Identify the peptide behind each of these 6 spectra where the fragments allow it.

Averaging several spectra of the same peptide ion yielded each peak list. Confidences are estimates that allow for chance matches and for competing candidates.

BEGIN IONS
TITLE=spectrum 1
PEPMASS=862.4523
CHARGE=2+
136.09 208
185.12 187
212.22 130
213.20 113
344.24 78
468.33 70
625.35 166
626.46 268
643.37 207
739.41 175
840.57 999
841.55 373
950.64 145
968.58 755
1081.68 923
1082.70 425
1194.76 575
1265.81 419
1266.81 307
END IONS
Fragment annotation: 840.57 -> y8, 968.58 -> y9 +Q, 1081.68 -> y10 +L, 1194.76 -> y11 +L, 1265.81 -> y12 +A, 643.37 -> b6, 950.64 -> y9-H2O, 212.22 -> b2-H2O, 625.35 -> b6-H2O, 626.46 -> b6-NH3, 739.41 -> b7-NH3, 841.55 -> y8 iso1, 1082.70 -> y10 iso1, 1266.81 -> y12 iso1
Candidate: DNTQALLQSPSPLPSR (0.90)
Mods: none
Monoisotopic mass: 1722.8901 Da
Bond coverage: 5 of 15

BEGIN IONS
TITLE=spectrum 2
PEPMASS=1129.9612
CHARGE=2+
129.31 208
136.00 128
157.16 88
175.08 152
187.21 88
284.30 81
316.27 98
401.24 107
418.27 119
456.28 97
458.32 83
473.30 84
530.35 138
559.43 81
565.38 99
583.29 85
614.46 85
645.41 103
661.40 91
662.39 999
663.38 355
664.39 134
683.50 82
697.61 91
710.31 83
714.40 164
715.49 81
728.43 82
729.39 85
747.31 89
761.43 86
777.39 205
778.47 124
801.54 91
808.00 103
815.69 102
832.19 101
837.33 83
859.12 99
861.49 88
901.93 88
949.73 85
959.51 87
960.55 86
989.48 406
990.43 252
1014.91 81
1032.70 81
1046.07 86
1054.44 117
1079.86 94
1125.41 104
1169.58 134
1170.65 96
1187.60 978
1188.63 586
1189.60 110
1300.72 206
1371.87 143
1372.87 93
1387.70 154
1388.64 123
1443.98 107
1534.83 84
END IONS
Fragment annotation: 175.08 -> y1 +R, 565.38 -> y4 +FNE, 662.39 -> y5 +P, 777.39 -> y6 +D, 989.48 -> y8 +PD, 1187.60 -> y10 +PT, 1300.72 -> y11 +L, 1387.70 -> y12 +S, 1534.83 -> y13 +F, 959.51 -> b8, 157.16 -> y1-H2O, 401.24 -> y3-NH3, 645.41 -> y5-NH3, 1054.44 -> b9-H2O, 418.27 -> y3 or b4, 1169.58 -> b10 or y10-H2O, 663.38 -> y5 iso1, 778.47 -> y6 iso1, 990.43 -> y8 iso1, 1188.63 -> y10 iso1, 1388.64 -> y12 iso1
Candidate: AC(cam)EGM(ox)C(cam)FSLPTPDDPFNER (0.99)
Mods: carbamidomethylation on C2, oxidation on M5 and carbamidomethylation on C6
Monoisotopic mass: 2257.9078 Da
Bond coverage: 9 of 18

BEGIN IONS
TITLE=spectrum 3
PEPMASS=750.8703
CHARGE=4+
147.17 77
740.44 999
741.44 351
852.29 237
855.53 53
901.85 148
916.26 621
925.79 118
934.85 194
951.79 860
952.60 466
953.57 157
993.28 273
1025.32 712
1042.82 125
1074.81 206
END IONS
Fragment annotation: 147.17 -> y1 +K, 740.44 -> y6, 901.85 -> y23(3+), 934.85 -> y24(3+) +V, 916.26 -> b16(2+), 951.79 -> b17(2+) +A, 1025.32 -> b18(2+) +M(ox), 1074.81 -> b19(2+) +V, 1042.82 -> y18-H2O(2+), 741.44 -> y6 iso1
Candidate: AQVYTQHAYM(ox)RPLGVVAM(ox)VLGYDEEK (0.90)
Mods: oxidation on M10 and oxidation on M18
Monoisotopic mass: 2999.4521 Da
Bond coverage: 8 of 25

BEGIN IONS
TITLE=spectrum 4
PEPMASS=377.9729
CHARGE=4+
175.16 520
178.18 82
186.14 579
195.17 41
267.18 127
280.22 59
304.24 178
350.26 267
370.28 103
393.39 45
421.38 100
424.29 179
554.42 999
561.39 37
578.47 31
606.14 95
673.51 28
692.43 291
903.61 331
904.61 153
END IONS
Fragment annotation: 175.16 -> y1 +R, 304.24 -> y2 +E, 554.42 -> y4 +LH, 903.61 -> y7 +LVH, 606.14 -> y10(2+) +PPL, 186.14 -> b2 +AN, 424.29 -> y3-NH3, 673.51 -> y5-H2O, 578.47 -> a6, 904.61 -> y7 iso1
Candidate: ANLPPLLVHLHER (0.90)
Mods: none
Monoisotopic mass: 1507.8623 Da
Bond coverage: 6 of 12

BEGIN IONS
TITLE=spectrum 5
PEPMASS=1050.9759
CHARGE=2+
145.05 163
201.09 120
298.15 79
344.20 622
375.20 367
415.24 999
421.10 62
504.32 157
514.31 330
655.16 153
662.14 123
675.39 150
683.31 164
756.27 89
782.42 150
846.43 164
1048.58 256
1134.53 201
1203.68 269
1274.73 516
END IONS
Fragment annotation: 375.20 -> y3 +SLR, 504.32 -> y4 +E, 846.43 -> y8, 1134.53 -> y12, 344.20 -> b3 +DVE, 415.24 -> b4 +A, 514.31 -> b5 +V, 1203.68 -> y13-H3PO4, 1274.73 -> y14-H3PO4, 782.42 -> b8-H2O
Candidate: DVEAVSQAS(ph)SGSGATLGESLR (0.55); DVEAVS(ph)QASSGSGATLGESLR (0.15); DVEAVSQASS(ph)GSGATLGESLR (0.10); DVEAVSQASSGS(ph)GATLGESLR (0.05)
The fragments leave the site open.

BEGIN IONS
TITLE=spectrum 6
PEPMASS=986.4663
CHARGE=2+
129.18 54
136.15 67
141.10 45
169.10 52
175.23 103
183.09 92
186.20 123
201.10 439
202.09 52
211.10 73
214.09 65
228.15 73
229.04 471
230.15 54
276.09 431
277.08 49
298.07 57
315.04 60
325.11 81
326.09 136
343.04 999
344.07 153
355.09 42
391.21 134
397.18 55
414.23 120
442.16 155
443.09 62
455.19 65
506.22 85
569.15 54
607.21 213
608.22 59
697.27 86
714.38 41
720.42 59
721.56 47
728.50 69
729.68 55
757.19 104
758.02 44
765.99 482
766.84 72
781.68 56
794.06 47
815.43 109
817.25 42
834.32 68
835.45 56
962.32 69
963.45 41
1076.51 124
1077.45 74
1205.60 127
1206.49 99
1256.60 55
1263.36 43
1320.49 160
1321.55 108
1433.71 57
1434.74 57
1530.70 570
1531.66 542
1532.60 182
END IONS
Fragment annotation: 175.23 -> y1 +R, 276.09 -> y2 +T, 391.21 -> y3 +D, 506.22 -> y4 +D, 607.21 -> y5 +T, 720.42 -> y6 +I, 834.32 -> y7 +N, 962.32 -> y8 +Q, 1076.51 -> y9 +N, 1205.60 -> y10 +E, 1320.49 -> y11 +D, 1433.71 -> y12 +L, 1530.70 -> y13 +P, 765.99 -> y13(2+), 815.43 -> y14(2+) +V, 229.04 -> b2 +DL, 343.04 -> b3 +N, 442.16 -> b4 +V, 817.25 -> y7-NH3, 211.10 -> b2-H2O, 325.11 -> b3-H2O, 326.09 -> b3-NH3, 201.10 -> a2, 315.04 -> a3, 414.23 -> a4, 443.09 -> b4 iso1, 608.22 -> y5 iso1, 963.45 -> y8 iso1, 1077.45 -> y9 iso1, 1206.49 -> y10 iso1, 1321.55 -> y11 iso1, 1434.74 -> y12 iso1, 1531.66 -> y13 iso1
Candidate: DLNVPLDENQNITDDTR (0.99)
Mods: none
Monoisotopic mass: 1970.9181 Da
Bond coverage: 15 of 16

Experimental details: Origin (species): Zea mays. The data were collected using HCD fragmentation. MS2 resolution: low (0.5 m/z tolerance).